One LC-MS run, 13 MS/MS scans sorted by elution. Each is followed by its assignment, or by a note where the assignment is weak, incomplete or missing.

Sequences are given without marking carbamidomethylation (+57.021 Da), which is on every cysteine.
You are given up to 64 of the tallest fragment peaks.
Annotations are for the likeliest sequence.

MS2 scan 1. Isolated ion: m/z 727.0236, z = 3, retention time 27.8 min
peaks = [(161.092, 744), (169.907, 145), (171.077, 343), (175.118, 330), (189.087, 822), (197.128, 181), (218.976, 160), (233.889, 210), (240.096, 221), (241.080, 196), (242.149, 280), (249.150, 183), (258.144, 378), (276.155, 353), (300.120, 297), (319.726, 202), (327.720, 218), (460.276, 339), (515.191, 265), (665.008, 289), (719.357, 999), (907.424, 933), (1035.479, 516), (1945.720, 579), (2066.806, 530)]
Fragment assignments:
  161.092 a2
  171.077 b2-H2O
  189.087 b2
  242.149 internal-LQ
  258.144 y2-H2O
  276.155 y2
  300.120 b3-H2O
  460.276 y4
  719.357 y7
  907.424 y9
  1035.479 y11
What it could be: {"TSEEAKKELQGAGMSGDALEK": "90%"}
Error: +0.7 ppm; Intensity explained: 62%

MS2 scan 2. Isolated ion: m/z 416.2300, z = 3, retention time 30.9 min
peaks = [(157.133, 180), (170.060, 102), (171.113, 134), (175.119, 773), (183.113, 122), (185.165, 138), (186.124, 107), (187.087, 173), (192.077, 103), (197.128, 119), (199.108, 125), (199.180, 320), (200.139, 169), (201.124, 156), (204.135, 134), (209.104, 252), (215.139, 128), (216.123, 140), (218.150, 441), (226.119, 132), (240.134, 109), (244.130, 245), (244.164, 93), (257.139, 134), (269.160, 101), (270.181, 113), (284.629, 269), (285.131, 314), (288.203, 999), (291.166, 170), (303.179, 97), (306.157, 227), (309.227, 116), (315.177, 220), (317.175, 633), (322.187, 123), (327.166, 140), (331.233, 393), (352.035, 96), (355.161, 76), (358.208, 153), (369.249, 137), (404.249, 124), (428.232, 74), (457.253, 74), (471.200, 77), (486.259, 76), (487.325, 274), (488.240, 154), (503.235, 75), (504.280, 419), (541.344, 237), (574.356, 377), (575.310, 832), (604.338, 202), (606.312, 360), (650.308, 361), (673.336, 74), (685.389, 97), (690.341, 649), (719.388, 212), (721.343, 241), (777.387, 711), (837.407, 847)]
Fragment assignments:
  199.108 b2-NH3
  200.139 y2-H2O
  201.124 y2-NH3
  218.150 y2
  244.164 y5(2+)
  269.160 b3-H2O
  331.233 y3
  358.208 b4
  487.325 y5
  574.356 y6
  673.336 b6
  685.389 y7-H2O
What it could be: {"SKAAWESGVLAK": "90%"}
Error: -2.9 ppm; Intensity explained: 16%

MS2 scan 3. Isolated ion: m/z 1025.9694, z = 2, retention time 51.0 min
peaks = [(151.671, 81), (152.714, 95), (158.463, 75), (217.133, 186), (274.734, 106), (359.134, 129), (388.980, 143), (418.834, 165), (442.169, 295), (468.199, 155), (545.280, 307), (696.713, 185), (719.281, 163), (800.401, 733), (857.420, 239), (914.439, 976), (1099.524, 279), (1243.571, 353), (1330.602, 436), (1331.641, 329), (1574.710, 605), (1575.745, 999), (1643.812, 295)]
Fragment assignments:
  359.134 b4-NH3
  545.280 y6
  800.401 y9
  857.420 y10
  914.439 y11
  1099.524 y13
  1243.571 y15
  1330.602 y16
  1574.710 y18
What it could be: {"GNFGTPFSGSGQGGPGTGGANAR": "90%"}
Error: -0.5 ppm; Intensity explained: 55%

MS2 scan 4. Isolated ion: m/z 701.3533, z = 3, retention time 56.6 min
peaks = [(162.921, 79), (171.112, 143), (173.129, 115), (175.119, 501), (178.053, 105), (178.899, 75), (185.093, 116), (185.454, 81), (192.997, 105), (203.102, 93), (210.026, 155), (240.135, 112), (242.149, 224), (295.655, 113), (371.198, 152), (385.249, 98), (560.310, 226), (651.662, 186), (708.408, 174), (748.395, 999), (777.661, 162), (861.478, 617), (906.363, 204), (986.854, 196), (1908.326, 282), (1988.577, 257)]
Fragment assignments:
  171.112 b2
  175.119 y1
  242.149 b3
  560.310 y5
  748.395 y7
  861.478 y8
What it could be: {"AVAAGNSAQQEDVISTANLSR": "90%"}
Error: -0.9 ppm; Intensity explained: 49%

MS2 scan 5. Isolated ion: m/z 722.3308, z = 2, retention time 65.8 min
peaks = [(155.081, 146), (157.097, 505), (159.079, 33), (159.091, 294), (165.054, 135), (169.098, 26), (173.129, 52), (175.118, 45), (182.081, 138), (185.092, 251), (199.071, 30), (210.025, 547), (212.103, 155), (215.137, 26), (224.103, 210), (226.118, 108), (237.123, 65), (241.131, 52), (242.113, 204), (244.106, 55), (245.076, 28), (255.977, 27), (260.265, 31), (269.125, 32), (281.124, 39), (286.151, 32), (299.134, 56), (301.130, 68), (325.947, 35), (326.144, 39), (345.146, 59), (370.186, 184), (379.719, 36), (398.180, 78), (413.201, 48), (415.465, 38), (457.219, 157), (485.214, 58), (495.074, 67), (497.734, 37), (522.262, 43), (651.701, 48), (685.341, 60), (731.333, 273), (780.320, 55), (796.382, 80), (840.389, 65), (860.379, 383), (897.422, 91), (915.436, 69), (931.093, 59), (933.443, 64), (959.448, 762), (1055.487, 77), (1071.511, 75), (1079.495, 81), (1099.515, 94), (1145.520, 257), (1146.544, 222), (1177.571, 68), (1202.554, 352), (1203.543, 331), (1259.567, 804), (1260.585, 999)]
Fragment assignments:
  155.081 internal-PG
  157.097 a2
  159.091 immonium W
  182.081 y1
  185.092 b2
  212.103 internal-PGG
  224.103 b3-H2O
  242.113 b3
  244.106 internal-GW
  281.124 b4-H2O
  286.151 internal-ER
  299.134 b4
  301.130 internal-GGW
  345.146 y2
  398.180 internal-PGGW
  457.219 a5
  485.214 b5
  731.333 y5
  860.379 y6
  959.448 y7
  1099.515 b10
  1145.520 y8
  1202.554 y9
  1259.567 y10
What it could be: {"SPGGWVERETYY": "99%"}
Error: +0.3 ppm; Intensity explained: 56%

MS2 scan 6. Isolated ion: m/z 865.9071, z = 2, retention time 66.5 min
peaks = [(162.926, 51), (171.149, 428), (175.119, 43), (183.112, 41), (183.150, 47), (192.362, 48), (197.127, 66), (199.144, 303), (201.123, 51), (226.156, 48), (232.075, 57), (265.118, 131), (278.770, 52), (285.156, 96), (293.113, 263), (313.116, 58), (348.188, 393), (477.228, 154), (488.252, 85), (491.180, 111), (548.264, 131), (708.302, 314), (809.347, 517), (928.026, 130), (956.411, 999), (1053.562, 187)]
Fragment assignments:
  171.149 a2
  199.144 b2
  232.075 internal-CA
  265.118 internal-YE-CO
  285.156 internal-NGI
  293.113 internal-YE
  348.188 y4
  477.228 y5
  548.264 y6
  708.302 y7
  809.347 y8
  956.411 y9
What it could be: {"VVYENGIFTCAEGSGK": "90%"}
Error: +0.9 ppm; Intensity explained: 79%

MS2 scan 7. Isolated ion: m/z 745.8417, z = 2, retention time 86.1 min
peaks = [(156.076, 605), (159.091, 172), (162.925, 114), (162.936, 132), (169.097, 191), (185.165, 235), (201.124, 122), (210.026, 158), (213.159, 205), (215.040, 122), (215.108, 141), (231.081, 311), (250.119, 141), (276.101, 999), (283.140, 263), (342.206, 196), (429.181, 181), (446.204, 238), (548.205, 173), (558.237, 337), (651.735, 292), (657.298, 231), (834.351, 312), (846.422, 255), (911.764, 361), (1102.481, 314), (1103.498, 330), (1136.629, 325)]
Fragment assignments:
  156.076 y1
  276.101 b3
  283.140 internal-PAN
  446.204 internal-PANY
  558.237 y4
  657.298 y5
  1102.481 y9
What it could be: {"SGMLPANYVECLH": "90%"}
Error: -0.4 ppm; Intensity explained: 40%

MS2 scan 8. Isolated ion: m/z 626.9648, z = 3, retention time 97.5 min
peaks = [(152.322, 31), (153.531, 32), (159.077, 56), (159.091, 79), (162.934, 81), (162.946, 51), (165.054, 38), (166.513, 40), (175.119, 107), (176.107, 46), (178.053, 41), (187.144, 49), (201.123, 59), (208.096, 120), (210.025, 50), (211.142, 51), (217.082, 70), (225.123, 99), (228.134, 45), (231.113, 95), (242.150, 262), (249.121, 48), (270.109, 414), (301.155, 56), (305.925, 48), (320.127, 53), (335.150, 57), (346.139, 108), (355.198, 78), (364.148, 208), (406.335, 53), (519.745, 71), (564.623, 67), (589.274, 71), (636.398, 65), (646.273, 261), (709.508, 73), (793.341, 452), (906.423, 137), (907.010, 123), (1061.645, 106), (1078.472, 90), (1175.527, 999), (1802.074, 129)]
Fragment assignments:
  175.119 y1
  217.082 internal-TD
  225.123 b2-NH3
  231.113 internal-FT-H2O
  242.150 b2
  249.121 internal-FT
  270.109 internal-PGD
  335.150 y2
  346.139 internal-FTD-H2O
  364.148 internal-FTD
  589.274 y15(3+)
  646.273 y5
  793.341 y6
  906.423 y7
  1078.472 y9
  1175.527 y10
What it could be: {"LQFTDVPGDIFSSHCR": "99%"}
Error: -0.2 ppm; Intensity explained: 66%

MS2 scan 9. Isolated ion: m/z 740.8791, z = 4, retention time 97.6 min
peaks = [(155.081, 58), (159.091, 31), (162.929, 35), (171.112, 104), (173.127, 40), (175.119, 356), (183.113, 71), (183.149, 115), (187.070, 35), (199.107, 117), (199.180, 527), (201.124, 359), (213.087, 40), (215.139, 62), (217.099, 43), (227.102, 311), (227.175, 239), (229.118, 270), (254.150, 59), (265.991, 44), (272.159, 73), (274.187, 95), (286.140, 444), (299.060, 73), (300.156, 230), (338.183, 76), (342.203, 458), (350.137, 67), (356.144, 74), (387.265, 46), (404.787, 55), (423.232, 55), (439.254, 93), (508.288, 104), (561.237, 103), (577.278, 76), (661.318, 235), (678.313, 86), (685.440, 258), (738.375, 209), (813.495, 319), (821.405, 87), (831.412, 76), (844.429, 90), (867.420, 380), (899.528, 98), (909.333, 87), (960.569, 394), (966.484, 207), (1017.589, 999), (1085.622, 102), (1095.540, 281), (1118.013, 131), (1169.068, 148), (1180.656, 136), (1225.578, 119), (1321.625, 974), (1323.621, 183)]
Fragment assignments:
  175.119 y1
  199.180 a2
  227.175 b2
  254.150 internal-GIT-H2O
  272.159 internal-GIT
  286.140 internal-DLG
  300.156 internal-EAV
  338.183 y2
  342.203 b3
  356.144 internal-PEE
  508.288 y4
  661.318 y11(2+)
  738.375 y6
  821.405 y14-NH3(2+)
  867.420 y7
  966.484 y8
  1095.540 y9
  1321.625 y11
What it could be: {"LLDLGITGPEGHVLSHPEEVETEAVYR": "90%"}
Error: -1.8 ppm; Intensity explained: 47%

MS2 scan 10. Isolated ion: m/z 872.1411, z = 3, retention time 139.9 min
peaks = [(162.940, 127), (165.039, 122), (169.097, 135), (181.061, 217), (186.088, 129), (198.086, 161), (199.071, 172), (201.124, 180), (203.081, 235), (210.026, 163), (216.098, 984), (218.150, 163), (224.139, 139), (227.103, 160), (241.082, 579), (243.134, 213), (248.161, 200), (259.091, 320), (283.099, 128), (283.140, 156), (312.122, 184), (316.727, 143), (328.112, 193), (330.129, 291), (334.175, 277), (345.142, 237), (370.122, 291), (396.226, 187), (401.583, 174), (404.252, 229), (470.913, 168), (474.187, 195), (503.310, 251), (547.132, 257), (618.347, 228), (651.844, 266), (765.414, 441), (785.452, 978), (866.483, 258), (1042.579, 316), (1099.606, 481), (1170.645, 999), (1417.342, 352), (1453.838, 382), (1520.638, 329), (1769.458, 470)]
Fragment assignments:
  169.097 internal-PA
  186.088 internal-AN
  198.086 b2-H2O
  199.071 b2-NH3
  201.124 internal-VT
  216.098 b2
  227.103 internal-EP
  241.082 internal-EE-H2O
  248.161 y2
  259.091 internal-EE
  283.140 internal-PAN
  312.122 internal-EEA-H2O
  328.112 b3-NH3
  330.129 internal-EEA
  334.175 internal-LYG
  345.142 b3
  404.252 y4
  474.187 b4
  503.310 y5
  785.452 y8
  1042.579 y10
  1099.606 y11
  1170.645 y12
  1453.838 y15
What it could be: {"SQEEAVQLLYGLIAGKEPANVGVTK": "90%"}
Error: +0.0 ppm; Intensity explained: 62%

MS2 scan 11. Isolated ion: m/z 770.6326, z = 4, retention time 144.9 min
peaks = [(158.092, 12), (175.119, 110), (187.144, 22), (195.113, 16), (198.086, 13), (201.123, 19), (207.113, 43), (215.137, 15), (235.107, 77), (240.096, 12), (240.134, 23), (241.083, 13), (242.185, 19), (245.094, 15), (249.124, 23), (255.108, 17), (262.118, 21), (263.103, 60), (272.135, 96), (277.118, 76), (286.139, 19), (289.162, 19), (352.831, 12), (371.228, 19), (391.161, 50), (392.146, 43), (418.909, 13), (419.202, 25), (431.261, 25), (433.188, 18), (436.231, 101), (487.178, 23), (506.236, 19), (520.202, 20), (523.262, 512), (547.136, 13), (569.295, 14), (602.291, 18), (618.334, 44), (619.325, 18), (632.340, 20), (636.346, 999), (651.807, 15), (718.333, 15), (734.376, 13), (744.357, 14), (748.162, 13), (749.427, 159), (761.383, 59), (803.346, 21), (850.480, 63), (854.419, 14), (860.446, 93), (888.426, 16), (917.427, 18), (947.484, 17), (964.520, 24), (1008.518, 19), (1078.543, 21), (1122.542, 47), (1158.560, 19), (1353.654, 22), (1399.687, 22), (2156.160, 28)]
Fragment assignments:
  158.092 y1-NH3
  175.119 y1
  187.144 internal-TI-CO
  201.123 internal-LS
  207.113 internal-SF-CO
  215.137 internal-TI
  235.107 internal-SF
  242.185 b2
  249.124 internal-FE-CO
  262.118 internal-NF
  263.103 internal-FD
  272.135 y2-NH3
  277.118 internal-FE
  289.162 y2
  371.228 b3
  391.161 internal-ENF
  392.146 internal-DFE
  419.202 y3-NH3
  436.231 y3
  506.236 y4-NH3
  520.202 internal-ENFE
  523.262 y4
  618.334 y5-H2O
  619.325 y5-NH3
  632.340 b5
  636.346 y5
  744.357 b6-NH3
  749.427 y6
  761.383 b6
  850.480 y7
  860.446 b7
  947.484 y8-NH3
  964.520 y8
  1078.543 y9-NH3
  1122.542 b9
  1353.654 y11
What it could be: {"IKENFEVFDFELSKEEMNTILSFNR": "99%"}
Error: +0.1 ppm; Intensity explained: 86%

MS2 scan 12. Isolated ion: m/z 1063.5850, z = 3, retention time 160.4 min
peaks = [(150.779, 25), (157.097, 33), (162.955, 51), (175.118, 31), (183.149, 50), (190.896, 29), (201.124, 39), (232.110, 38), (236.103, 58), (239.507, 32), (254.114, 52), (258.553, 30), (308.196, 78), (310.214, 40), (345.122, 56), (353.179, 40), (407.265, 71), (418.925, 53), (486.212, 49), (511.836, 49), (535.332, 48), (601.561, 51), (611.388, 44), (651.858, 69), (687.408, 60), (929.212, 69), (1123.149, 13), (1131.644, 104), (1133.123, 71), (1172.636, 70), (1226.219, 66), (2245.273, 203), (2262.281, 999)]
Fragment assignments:
  157.097 a2
  175.118 y1
  308.196 internal-IPP
  310.214 internal-PLV
  345.122 b3
  407.265 internal-PPLV
  687.408 y6
  1123.149 y20-NH3(2+)
  1131.644 y20(2+)
  1172.636 y10
  2245.273 y20-NH3
  2262.281 y20
What it could be: {"SPCVEAGLIPPLVQLLNSKDQEILLQTGR": "60%"}

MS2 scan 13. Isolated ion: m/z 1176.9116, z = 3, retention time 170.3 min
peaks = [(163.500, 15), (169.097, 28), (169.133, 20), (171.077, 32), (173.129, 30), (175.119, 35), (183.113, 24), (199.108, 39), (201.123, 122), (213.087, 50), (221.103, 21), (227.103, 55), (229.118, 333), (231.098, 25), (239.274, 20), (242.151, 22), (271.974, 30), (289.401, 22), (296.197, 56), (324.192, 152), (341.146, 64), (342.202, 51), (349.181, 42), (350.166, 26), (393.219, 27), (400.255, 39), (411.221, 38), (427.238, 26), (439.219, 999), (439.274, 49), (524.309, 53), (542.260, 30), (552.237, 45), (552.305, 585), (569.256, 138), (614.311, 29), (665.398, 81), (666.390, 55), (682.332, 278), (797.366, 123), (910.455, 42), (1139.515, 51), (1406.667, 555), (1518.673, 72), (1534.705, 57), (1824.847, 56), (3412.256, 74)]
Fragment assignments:
  169.097 internal-PA
  175.119 y1
  183.113 a2
  199.108 internal-PE-CO
  201.123 internal-ID-CO
  213.087 internal-DP
  227.103 internal-PE
  229.118 internal-ID
  242.151 internal-IQ
  296.197 a3
  324.192 b3
  341.146 internal-PEN
  342.202 internal-IDL
  349.181 y3
  411.221 a4
  439.219 b4
  524.309 a5
  552.305 b5
  569.256 internal-PENLD
  665.398 b6
  682.332 y5
  797.366 y6
  1139.515 y9
  1406.667 y12
What it could be: {"(pyro)-QVIDLLAEGYDPENLDIIQPAVNVEDWFSSR": "90%"}
Error: +0.9 ppm; Intensity explained: 83%

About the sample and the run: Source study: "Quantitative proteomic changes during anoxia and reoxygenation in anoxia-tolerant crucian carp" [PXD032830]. The study asks how the proteome of the anoxia-tolerant crucian carp responds to anoxia and reoxygenation. Brain, heart and liver from fish kept in normoxia, five days of anoxia, or five days of anoxia plus one day of reoxygenation (six fish per group) were analysed by label-free proteomics. Conditions of this sample: organism: Carassius carassius. The enzyme used for digestion was trypsin. The mass spectrometer used for acquisition was Q Exactive.